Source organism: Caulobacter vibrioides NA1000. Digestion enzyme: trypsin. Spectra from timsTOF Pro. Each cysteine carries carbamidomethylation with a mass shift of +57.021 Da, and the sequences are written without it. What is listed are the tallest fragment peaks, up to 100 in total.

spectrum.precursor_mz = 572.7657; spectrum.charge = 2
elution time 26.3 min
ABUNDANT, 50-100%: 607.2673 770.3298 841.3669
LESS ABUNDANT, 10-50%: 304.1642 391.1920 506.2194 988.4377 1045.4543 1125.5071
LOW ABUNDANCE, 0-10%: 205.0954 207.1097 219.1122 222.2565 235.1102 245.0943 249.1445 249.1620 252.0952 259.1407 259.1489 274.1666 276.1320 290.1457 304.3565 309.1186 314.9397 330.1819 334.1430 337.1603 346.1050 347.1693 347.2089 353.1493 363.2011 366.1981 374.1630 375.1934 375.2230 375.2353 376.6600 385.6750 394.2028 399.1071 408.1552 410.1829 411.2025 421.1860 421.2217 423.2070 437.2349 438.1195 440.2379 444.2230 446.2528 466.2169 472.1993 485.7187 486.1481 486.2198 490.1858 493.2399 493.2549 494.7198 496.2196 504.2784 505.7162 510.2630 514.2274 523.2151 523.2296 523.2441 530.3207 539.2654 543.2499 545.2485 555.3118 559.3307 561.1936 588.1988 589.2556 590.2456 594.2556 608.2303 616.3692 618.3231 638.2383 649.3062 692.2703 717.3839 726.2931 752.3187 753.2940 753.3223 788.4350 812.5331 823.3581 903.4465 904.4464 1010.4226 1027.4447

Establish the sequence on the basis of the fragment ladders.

The precursor's neutral mass is 1143.517 Da, given m/z 572.7657 and charge 2+.

Starting from water plus a proton (19.018), the y series reads from the C-terminus:
y2 290.1457: +271.1279 = a gap that could be D + R
y3 391.1920: +101.0463 = T
y4 506.2194: +115.0274 = D
y5 607.2673: +101.0479 = T
y6 770.3298: +163.0625 = Y
y7 841.3669: +71.0371 = A
y8 988.4377: +147.0708 = F
y9 1045.4543: +57.0166 = G
The whole peptide (MH+) lies 99.07 above the last y ion, matching V

Sequence with mass gaps: VGFAYTDT[271.1279].

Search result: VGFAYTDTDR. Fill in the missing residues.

Gap 271.1279 -> DR (271.128)
Whole peptide: calculated 1143.520 Da, measured 1143.517.

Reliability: 99%
Explained peaks:
770.3298 → y_6
607.2673 → y_5
841.3669 → y_7
1045.4543 → y_9
988.4377 → y_8
506.2194 → y_4
304.1642 → b_3
391.1920 → y_3
823.3581 → y_7-H2O
514.2274 → y_9-H2O²⁺
374.1630 → y_3-NH3
590.2456 → y_5-NH3
276.1320 → internal GFA
752.3187 → y_6-H2O
589.2556 → y_5-H2O
486.2198 → y_8-H2O²⁺ isotope
494.7198 → y_8²⁺
290.1457 → y_2
485.7187 → y_8-H2O²⁺
219.1122 → internal FA
1027.4447 → y_9-H2O
523.2296 → y_9²⁺
376.6600 → y_6-H2O²⁺
421.1860 → y_7²⁺
753.2940 → y_6-NH3
205.0954 → internal GF